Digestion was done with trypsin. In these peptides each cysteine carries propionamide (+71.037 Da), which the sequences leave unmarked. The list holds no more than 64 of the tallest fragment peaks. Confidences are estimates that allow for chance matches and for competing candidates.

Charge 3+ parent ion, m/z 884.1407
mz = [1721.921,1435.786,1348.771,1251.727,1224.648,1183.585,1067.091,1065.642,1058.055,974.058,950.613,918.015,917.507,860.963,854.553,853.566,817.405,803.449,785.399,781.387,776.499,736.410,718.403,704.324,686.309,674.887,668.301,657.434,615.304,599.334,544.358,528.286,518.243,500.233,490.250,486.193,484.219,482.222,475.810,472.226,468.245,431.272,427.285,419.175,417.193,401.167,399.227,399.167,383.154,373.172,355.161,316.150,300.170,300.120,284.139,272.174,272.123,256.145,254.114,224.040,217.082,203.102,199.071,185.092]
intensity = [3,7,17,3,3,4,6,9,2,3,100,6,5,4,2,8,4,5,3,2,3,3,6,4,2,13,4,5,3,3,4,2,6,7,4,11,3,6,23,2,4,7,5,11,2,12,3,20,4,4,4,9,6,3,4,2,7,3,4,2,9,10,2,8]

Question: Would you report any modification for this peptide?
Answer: No modification to report.

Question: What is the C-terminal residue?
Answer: Residue: arginine (R).

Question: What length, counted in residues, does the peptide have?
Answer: Residues: 23.

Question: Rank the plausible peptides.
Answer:
- TTSEVWLIDGLSPWDPPVLIQKR (confident)

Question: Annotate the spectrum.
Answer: y8 (950.613); y8^2 (475.810); internal PWD (399.167); y11 (1348.771); y11^2 (674.887); b4-18 (401.167); b4 (419.175); b2 (203.102); internal SE (217.082); y9 (1065.642); internal SEV (316.150); y7 (853.566); b2-18 (185.092); y12 (1435.786); b3-18 (272.123); y3 (431.272); b5-18 (500.233); internal WL (300.170); y16^2 isotope (918.015); y12^2 (718.403); b5 (518.243); y18^2 (1067.091); y7^2 (427.285); y14^2 (803.449); y16^2 (917.507); y5 (657.434); a5 (490.250); y15^2 (860.963); internal PW (284.139); b7 (817.405); internal DGLS (373.172); b6 (704.324); y4 (544.358); internal PW-28 (256.145); y10 (1251.727); y17^2 (974.058); y21^2 (1224.648); b6-18 (686.309); internal SE-18 (199.071); internal WL-28 (272.174)

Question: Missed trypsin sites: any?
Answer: 1: after K22.

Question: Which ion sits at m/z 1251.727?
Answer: Assignment for m/z 1251.727: y10, i.e. the last 10 residues (WDPPVLIQKR), charge 1+.